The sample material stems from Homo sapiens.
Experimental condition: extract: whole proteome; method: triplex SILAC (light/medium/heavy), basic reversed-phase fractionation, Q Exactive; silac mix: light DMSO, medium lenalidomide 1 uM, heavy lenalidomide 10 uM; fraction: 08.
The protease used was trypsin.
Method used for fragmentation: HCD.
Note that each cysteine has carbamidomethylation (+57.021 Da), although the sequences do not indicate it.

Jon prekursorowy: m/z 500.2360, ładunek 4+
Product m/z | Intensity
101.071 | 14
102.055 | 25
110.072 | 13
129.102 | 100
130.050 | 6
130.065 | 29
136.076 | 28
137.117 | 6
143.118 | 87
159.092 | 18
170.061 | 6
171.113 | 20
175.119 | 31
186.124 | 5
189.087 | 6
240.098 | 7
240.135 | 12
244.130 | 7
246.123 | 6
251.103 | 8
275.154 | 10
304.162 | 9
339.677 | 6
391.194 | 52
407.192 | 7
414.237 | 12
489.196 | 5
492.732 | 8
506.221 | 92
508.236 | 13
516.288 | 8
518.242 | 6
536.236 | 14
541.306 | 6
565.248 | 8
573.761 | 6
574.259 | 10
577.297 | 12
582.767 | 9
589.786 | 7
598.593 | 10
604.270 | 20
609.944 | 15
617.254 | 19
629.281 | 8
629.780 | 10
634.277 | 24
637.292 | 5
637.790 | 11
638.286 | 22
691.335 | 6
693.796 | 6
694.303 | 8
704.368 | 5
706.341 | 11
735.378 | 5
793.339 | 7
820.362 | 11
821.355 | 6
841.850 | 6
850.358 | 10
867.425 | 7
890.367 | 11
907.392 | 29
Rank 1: AVKDYEQEKSWQDSER
Confidence: 99%
Competing matches: nothing close
Modifications: none; Elemental formula: C85H128N24O32; Mass error: +1.1 ppm; Explained intensity: 64%; Bond coverage: 14 of 15; Protein match: Integrator complex subunit 13 (INTS13, Q9NVM9); Location: 587-602; Taxon: Homo sapiens; Stretches of unproven order: A1-V2
Fragment ions:
101.071	Imm-Q
102.055	Imm-E
136.076	Imm-Y
143.118	a2+
159.092	Imm-W
171.113	b2+
175.119	y1+
244.130	internal-KD
304.162	y2+
391.194	y3+
407.192	internal-KDY
414.237	b4+
489.196	y4-NH3+
506.221	y4+
518.242	y8++
536.236	internal-KDYE
573.761	y9-H2O++
574.259	y9-NH3++
577.297	b5+
582.767	y9++
589.786	b10++
609.944	y14+++
617.254	y5-NH3+
634.277	y5+
637.790	y10-H2O++
638.286	y10-NH3++
706.341	b6+
820.362	y6+
841.850	y13-NH3++
850.358	y13++
890.367	y7-NH3+
907.392	y7+